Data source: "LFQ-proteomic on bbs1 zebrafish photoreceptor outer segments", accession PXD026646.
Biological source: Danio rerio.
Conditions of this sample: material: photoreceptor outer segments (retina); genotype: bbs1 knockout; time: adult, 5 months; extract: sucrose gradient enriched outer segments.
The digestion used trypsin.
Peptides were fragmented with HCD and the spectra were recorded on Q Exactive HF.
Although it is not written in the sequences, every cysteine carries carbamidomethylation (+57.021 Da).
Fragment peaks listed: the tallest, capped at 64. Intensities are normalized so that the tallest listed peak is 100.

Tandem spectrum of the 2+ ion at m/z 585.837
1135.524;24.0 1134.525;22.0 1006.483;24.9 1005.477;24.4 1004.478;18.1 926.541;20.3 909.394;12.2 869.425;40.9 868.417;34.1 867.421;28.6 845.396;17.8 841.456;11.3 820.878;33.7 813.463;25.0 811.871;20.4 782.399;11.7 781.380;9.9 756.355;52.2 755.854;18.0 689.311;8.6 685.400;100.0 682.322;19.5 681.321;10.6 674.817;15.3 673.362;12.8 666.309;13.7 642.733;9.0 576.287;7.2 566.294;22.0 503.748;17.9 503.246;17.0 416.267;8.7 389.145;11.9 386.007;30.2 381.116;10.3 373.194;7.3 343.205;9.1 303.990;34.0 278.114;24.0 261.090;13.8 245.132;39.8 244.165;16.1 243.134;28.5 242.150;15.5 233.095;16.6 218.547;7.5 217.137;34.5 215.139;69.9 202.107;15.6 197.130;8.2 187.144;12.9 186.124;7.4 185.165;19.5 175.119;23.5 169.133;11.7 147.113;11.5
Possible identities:
- IMIQPTAAAVR 99%
Mods: none
Molecular formula: C51H91N15O14S
Intensity explained: 26%
Bond coverage: 5 of 10
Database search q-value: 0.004
From protein: Transporter (slc6a1b, Q5U3E5)
Residues: 568-578
Taxon: Danio rerio
Measured neutral mass: 1169.659 Da
Stretches of unproven order: I1-M2, P5-A7, A8-V10
Ion assignments:
- y1, 175.12
- y4, 416.27
- y7, 685.40
- y7^2, 343.21
- y8, 813.46
- y9, 926.54
- b2, 245.13
- b5-NH3, 566.29
- a2, 217.14
- internal-AAV, 242.15
- internal-MIQ, 373.19